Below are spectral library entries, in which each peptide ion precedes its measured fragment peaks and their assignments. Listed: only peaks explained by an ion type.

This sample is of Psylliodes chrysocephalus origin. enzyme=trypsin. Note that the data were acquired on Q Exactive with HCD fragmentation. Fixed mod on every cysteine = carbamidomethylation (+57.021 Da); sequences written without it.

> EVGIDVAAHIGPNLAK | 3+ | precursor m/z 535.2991
129.103; 53 = y1-H2O
130.087; 24 = y1-NH3
147.113; 48 = y1
201.123; 100 = a2
211.108; 24 = b2-H2O
218.149; 15 = y2
229.119; 25 = b2
286.140; 49 = b3
425.252; 27 = y8++
460.766; 12 = y9++
496.291; 24 = y10++
545.826; 22 = y11++
599.349; 43 = y6
603.334; 72 = y12++
685.357; 35 = b14-NH3++
688.389; 25 = y14++
688.890; 30 = y14++ 13C
712.441; 22 = y7
849.492; 18 = y8
920.527; 13 = y9
991.556; 13 = y10
Certainty: confident

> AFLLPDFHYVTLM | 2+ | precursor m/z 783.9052
110.072; 4 = imm. H
120.081; 29 = imm. F
136.076; 15 = imm. Y
150.058; 9 = y1
187.144; 9 = TL-CO internal
191.118; 35 = a2
197.128; 3 = TL-H2O internal
199.180; 7 = LL-CO internal
215.139; 12 = TL internal
219.113; 100 = b2
227.175; 4 = LL internal
261.159; 5 = FL internal
263.143; 8 = y2
301.128; 4 = HY internal
332.197; 77 = b3
448.195; 4 = FHY internal
497.213; 13 = PDFH internal
547.265; 3 = FHYV internal
660.279; 24 = PDFHY internal
759.345; 24 = PDFHYV internal
910.445; 5 = y7
1104.543; 5 = b9
1122.529; 20 = y9
1286.645; 3 = b11-H2O
Certainty: confident

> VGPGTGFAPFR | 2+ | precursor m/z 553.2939
120.081; 60 = imm. F
129.102; 71 = a2
175.118; 29 = y1
419.238; 24 = y3
466.243; 48 = y9-H2O++
475.247; 100 = y9++
490.279; 23 = y4
494.752; 20 = y10-H2O++
503.760; 29 = y10++
637.342; 20 = y5
694.367; 55 = y6
795.410; 36 = y7
852.443; 38 = y8
Certainty: confident

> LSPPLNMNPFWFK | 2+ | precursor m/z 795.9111
120.081; 17 = imm. F
129.102; 13 = y1-H2O
130.086; 3 = y1-NH3
147.113; 7 = y1
157.097; 3 = SP-CO internal
159.092; 15 = imm. W
173.128; 3 = a2
183.149; 5 = PL-CO internal
185.092; 2 = SP internal
201.123; 3 = b2
211.144; 3 = PL internal
228.134; 2 = LN internal
276.170; 2 = y2-H2O
294.181; 14 = y2
308.197; 2 = PPL internal
325.186; 2 = PLN internal
422.241; 2 = PPLN internal
480.260; 6 = y3
553.283; 2 = PPLNM internal
647.326; 12 = y10++
667.322; 8 = PPLNMN internal
695.853; 100 = y11++
724.383; 6 = y5
838.426; 3 = y6
969.466; 2 = y7
1083.511; 5 = y8
1196.590; 3 = y9
1293.647; 10 = y10
1390.687; 3 = y11
Certainty: confident

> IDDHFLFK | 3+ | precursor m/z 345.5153
84.081; 20 = imm. K-NH3
86.097; 100 = imm. L/I
88.040; 3 = imm. D
110.071; 11 = imm. H
120.081; 40 = imm. F
129.102; 29 = y1-H2O
130.086; 22 = y1-NH3
147.113; 30 = y1
201.123; 3 = a2
203.067; 2 = DD-CO internal
231.062; 1 = DD internal
233.165; 7 = FL-CO internal
253.091; 4 = DH internal
261.161; 5 = FL internal
276.170; 3 = y2-H2O
285.135; 3 = HF internal
294.180; 14 = y2
368.119; 15 = DDH internal
398.219; 2 = HFL internal
400.162; 3 = DHF internal
403.714; 9 = y6++
407.264; 4 = y3
452.222; 5 = y7-H2O++
461.227; 28 = y7++
513.246; 2 = DHFL internal
515.187; 15 = DDHF internal
554.332; 8 = y4
600.279; 1 = a5
610.259; 1 = b5-H2O
628.272; 12 = b5
691.397; 3 = y5
Certainty: confident